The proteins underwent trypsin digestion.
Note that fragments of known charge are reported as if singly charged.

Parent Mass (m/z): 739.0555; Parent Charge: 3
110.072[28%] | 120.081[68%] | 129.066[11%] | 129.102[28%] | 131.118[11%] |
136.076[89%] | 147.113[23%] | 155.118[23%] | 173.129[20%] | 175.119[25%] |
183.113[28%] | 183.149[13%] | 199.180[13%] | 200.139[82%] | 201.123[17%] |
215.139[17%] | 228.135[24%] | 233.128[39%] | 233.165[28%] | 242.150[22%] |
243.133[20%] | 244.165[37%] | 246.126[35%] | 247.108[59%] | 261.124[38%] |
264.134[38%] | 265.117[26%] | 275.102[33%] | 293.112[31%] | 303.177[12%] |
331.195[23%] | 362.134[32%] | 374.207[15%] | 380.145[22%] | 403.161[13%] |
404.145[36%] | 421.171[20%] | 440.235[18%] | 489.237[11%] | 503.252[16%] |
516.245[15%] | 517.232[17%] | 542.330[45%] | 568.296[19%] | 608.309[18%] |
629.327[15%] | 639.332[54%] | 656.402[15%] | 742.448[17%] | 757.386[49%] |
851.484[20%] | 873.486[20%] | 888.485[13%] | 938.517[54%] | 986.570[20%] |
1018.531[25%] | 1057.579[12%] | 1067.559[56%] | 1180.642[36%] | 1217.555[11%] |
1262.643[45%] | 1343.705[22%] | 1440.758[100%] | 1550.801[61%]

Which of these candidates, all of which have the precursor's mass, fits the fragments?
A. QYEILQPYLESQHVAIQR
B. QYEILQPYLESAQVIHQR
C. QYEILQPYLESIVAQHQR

Candidate C, QYEILQPYLESIVAQHQR.

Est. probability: 0.99
Identified fragments: Imm-H at 110.072, Imm-Y at 136.076, internal-SI-CO at 173.129, y1 at 175.119, internal-SI-H2O at 183.113, internal-SI at 201.123, internal-EI-CO at 215.139, internal-PY-CO at 233.128, internal-LQ at 242.150, internal-EI at 243.133, internal-PY at 261.124, a2 at 264.134, internal-YE-CO at 265.117, b2-NH3 at 275.102, internal-YE at 293.112, y2 at 303.177, internal-PYL at 374.207, b3-H2O at 403.161, b3-NH3 at 404.145, b3 at 421.171, y3 at 440.235, internal-PYLE at 503.252, b4-H2O at 516.245, b4-NH3 at 517.232, y4 at 568.296, b5-H2O at 629.327, y5 at 639.332, b6-H2O at 757.386, y7 at 851.484, y8 at 938.517, y9 at 1067.559, y10 at 1180.642, y11 at 1343.705, y12 at 1440.758, y13-H2O at 1550.801